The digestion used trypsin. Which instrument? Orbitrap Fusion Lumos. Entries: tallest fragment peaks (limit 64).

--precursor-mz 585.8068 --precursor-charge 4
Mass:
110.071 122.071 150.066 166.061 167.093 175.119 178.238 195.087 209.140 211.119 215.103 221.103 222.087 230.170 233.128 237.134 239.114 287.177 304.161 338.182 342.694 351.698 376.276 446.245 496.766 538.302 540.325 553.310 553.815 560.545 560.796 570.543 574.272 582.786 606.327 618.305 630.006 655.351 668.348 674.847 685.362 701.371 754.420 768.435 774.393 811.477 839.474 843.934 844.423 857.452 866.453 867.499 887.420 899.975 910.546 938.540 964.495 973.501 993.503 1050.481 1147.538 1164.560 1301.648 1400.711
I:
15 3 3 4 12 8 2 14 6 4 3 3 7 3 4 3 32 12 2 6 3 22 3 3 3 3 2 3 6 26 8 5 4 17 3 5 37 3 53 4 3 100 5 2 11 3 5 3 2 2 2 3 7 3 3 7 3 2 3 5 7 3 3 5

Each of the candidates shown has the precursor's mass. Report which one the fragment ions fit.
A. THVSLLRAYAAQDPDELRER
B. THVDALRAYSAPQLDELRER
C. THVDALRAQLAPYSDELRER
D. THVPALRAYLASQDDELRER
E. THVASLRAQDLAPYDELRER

Select C (THVDALRAQLAPYSDELRER).

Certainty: 99%
What each peak is: {"y18^3+": 701.371, "y17^3+": 668.348, "y16^3+": 630.006, "b2": 239.114, "y19^4+": 560.545, "y5^2+": 351.698, "y9^2+": 582.786, "immonium H": 110.071, "y4^2+": 287.177, "y13^2+": 774.393, "y1": 175.119, "y19^4+ iso1": 560.796, "y7-NH3": 887.420, "y9-NH3": 1147.538, "internal HV-CO": 209.140, "b3": 338.182, "y10^2+": 618.305, "y8-NH3": 1050.481, "a2": 211.119, "y9-NH3^2+": 574.272, "y11^2+": 674.847, "y9": 1164.560, "y17-NH3^2+": 993.503, "y15^3+": 606.327, "internal HV": 237.134, "b2-H2O": 221.103, "y14-NH3^2+": 843.934, "internal VD": 215.103, "y5-NH3": 685.362, "b9^2+": 496.766, "y5-H2O^2+": 342.694, "y15-H2O^2+": 899.975, "b10^2+": 553.310, "y2": 304.161}